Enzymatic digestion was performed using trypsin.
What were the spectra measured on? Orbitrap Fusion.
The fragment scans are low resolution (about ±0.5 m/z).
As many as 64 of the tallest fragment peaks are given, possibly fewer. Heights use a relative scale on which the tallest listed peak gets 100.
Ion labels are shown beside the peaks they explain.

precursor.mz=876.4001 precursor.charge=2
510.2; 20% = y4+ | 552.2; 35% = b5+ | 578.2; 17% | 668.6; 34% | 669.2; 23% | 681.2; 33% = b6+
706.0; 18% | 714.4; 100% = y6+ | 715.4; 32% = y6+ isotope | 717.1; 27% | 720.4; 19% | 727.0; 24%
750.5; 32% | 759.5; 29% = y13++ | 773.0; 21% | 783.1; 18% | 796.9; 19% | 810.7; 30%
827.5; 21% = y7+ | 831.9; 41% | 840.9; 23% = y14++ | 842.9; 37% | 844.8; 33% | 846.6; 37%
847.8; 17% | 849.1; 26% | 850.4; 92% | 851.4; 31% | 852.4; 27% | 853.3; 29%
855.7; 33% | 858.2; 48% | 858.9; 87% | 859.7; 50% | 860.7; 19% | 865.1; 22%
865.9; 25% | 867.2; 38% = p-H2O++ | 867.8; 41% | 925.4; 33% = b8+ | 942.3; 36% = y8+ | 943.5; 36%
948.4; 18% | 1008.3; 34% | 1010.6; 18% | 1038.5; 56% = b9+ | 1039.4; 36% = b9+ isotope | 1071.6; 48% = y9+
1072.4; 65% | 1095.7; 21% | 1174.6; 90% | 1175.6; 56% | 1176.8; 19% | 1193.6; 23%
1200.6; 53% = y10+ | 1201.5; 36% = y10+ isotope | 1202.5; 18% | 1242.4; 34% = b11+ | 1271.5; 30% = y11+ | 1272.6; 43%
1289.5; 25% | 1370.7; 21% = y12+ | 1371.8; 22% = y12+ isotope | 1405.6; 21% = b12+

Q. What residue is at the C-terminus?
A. Lysine [K].

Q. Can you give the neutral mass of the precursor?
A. 1750.786 Da, which is the difference m/z − 1.00728 multiplied by 2.

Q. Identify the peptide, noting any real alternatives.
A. AYM[Oxidation]VAEEDIGM[Oxidation]YTVK
Confidence: 0.99

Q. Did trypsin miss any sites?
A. None present.

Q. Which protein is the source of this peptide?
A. NmrA-like domain-containing protein (KP509_02G102700, A0A8T2V979), residues 186 to 200.

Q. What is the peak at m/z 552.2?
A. m/z: 552.2 | Ion: b5+ | Description: the first 5 residues (AYMVA), charge 1+

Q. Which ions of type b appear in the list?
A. b5, b6, b8, b9, b11 and b12.